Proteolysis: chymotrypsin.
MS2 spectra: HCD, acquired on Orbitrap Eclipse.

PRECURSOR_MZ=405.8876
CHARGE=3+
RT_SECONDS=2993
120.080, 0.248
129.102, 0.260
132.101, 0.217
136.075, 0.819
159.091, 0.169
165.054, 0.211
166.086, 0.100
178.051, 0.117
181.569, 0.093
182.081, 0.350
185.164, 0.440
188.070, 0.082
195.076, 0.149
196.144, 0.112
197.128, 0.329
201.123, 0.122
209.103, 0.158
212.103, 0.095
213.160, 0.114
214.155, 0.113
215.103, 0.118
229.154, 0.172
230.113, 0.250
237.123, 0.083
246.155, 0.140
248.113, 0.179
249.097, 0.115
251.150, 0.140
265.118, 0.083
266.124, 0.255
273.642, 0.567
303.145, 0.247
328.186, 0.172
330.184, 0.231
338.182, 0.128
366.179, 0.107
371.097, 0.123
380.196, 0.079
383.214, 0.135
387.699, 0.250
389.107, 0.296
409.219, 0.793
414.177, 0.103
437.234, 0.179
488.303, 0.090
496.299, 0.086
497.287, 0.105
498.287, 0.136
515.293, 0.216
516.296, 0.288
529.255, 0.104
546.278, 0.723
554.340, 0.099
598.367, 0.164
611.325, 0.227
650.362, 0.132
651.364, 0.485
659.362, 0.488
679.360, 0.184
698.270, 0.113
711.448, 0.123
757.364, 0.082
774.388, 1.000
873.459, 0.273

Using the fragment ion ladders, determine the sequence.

The precursor ion at m/z 405.8876 carries charge 3+, so its neutral mass is 1214.641 Da.

Stepping through the y ions from the C-terminus, beginning from water plus a proton (19.018):
y1 182.081: +163.063 = Y
y2 338.182: +156.101 = R
y3 409.219: +71.037 = A
y4 546.278: +137.059 = H
y5 659.362: +113.084 = L/I
y6 774.388: +115.026 = D
y7 873.459: +99.071 = V
What remains between the final y ion and the whole peptide (MH+)? 342.19 = tentatively R + W, order unknown

Result: [342.19 Da]VDLHARY, incomplete where a mass is shown. I and L are not distinguished.

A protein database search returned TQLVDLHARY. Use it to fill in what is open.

TQL accounts for the 342.19 gap (calc. 342.190).
Whole peptide: calculated 1214.641 Da, measured 1214.641.

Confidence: 99%
Peak labels:
  136.075 Imm-Y
  182.081 y1
  185.164 internal LV-CO
  209.103 internal HA
  212.103 b2-H2O
  213.160 internal LV
  215.103 internal VD
  230.113 b2
  251.150 internal LH
  273.642 y4++
  328.186 internal LVD
  330.184 y5++
  338.182 y2
  366.179 internal DLH
  387.699 y6++
  409.219 y3
  437.234 y7++
  529.255 y4-NH3
  546.278 y4
  659.362 y5
  757.364 y6-NH3
  774.388 y6
  873.459 y7